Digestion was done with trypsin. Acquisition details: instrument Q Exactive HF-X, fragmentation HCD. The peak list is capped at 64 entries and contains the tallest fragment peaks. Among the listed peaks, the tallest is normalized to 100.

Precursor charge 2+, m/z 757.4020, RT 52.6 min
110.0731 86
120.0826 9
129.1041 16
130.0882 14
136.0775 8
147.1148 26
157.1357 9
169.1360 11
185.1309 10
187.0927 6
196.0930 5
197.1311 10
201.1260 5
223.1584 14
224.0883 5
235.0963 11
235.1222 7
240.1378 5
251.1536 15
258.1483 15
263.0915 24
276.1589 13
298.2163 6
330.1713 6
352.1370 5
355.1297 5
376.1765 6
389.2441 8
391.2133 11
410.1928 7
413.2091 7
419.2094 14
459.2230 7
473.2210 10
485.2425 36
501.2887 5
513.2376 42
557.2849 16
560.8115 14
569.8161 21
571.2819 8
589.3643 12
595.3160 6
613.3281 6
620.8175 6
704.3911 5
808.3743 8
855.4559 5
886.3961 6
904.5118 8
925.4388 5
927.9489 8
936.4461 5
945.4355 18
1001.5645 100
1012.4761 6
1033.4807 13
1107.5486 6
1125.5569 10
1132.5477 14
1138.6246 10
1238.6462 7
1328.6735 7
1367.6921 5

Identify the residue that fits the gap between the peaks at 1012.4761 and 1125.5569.
Observed 113.0808, residue mass 113.0841, matched to leucine or isoleucine (L/I).

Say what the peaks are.
147.1148 = y1 +K | 276.1589 = y2 +E | 389.2441 = y3 +L | 589.3643 = y5 +SL | 704.3911 = y6 +D | 904.5118 = y8 +SI | 1001.5645 = y9 +P | 501.2887 = y9++ | 1138.6246 = y10 +H | 569.8161 = y10++ | 263.0915 = b2 +MM | 376.1765 = b3 +L | 513.2376 = b4 +H | 925.4388 = b8 | 1012.4761 = b9 +S | 1125.5569 = b10 +L | 1238.6462 = b11 +L | 1367.6921 = b12 +E | 129.1041 = y1-H2O | 130.0882 = y1-NH3 | 258.1483 = y2-H2O | 560.8115 = y10-H2O++ | 1107.5486 = b10-H2O | 235.0963 = a2 | 485.2425 = a4 | 201.1260 = internal SI | 223.1584 = internal LH-CO | 235.1222 = internal HP | 251.1536 = internal LH | 413.2091 = internal PSID | 613.3281 = internal PSIDSL | 110.0731 = Imm-H

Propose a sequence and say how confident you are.
#1 MMLHPSIDSLLEK (confidence 0.99)

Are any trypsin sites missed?
The peptide contains none.